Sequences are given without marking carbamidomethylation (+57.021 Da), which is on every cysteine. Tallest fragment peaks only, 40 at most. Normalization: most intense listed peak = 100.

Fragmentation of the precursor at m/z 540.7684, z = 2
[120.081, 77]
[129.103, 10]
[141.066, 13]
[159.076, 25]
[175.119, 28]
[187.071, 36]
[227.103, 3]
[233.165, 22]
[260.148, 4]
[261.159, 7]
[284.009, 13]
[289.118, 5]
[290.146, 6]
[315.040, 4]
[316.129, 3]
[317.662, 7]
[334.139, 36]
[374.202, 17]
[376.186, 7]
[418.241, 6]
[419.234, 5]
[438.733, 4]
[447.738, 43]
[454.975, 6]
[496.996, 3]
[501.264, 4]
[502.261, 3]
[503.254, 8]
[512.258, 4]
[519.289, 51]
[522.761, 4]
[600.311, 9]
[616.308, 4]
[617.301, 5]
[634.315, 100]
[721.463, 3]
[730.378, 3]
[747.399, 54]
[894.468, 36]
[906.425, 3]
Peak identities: 175.12 y1 +R, 290.15 y2 +D, 418.24 y3 +K, 519.29 y4 +T, 260.15 y4^2+, 634.32 y5 +D, 317.66 y5^2+, 747.40 y6 +L, 374.20 y6^2+, 894.47 y7 +F, 447.74 y7^2+, 512.26 y8^2+ +E, 187.07 b2 +GE, 334.14 b3 +F, 906.43 b8, 502.26 y4-NH3, 616.31 y5-H2O, 730.38 y6-NH3, 438.73 y7-H2O^2+, 503.25 y8-H2O^2+, 316.13 b3-H2O, 159.08 a2, 233.17 int FL-CO, 261.16 int FL, 376.19 int FLD, 120.08 Imm-F
First choice: GEFLDTKDR
Certainty: secure
Alternatives: nothing close
Modified residues: none
Calculated mass: 1079.5247 Da
Cleavages seen: 8 of 8
Observed mass: 1079.522 Da
Stretches of unproven order: none

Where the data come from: Material from Homo sapiens was analysed. Fragmentation technique: HCD.